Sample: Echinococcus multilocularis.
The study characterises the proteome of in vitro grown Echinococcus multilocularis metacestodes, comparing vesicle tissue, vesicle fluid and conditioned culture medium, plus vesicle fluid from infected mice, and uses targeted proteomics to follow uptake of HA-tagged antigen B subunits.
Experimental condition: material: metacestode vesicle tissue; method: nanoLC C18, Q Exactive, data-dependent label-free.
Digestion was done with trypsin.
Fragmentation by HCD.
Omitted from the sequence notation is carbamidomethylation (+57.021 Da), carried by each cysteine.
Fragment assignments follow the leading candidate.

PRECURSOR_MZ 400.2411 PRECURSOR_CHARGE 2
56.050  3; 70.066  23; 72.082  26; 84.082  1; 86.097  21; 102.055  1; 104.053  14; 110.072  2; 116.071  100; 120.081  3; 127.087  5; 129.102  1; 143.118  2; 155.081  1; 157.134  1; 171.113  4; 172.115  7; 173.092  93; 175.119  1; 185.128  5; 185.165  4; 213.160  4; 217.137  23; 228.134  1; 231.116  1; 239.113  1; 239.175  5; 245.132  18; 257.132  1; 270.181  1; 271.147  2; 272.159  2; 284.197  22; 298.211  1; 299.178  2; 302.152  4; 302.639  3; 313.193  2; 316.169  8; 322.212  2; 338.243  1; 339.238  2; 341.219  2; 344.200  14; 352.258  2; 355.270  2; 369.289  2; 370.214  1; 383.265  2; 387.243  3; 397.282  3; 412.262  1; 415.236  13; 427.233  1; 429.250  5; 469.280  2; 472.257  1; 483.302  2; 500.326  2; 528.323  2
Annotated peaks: {"70.066": "imm P", "72.082": "imm V", "86.097": "imm L/I", "104.053": "imm M", "116.071": "y1", "143.118": "internal VA-CO", "155.081": "y2-H2O", "157.134": "internal AL-CO", "171.113": "internal VA", "173.092": "y2", "185.128": "internal AL", "185.165": "internal LV-CO", "213.160": "internal LV", "217.137": "a2", "245.132": "b2", "270.181": "internal LVG", "272.159": "y3", "284.197": "internal LVA", "341.219": "internal ALVG", "344.200": "b3", "383.265": "internal VALV", "387.243": "a4", "397.282": "internal LVAL", "415.236": "b4", "500.326": "a5", "528.323": "b5"}
Plausible peptides: {"MLVALVGP": "99%"}
Modified residues: none
Error: +0.4 ppm
Protein: Annexin (EmuJ_000330300, A0A068XXM5)
Species: Echinococcus multilocularis
Residues whose order the peaks leave open: M1-L2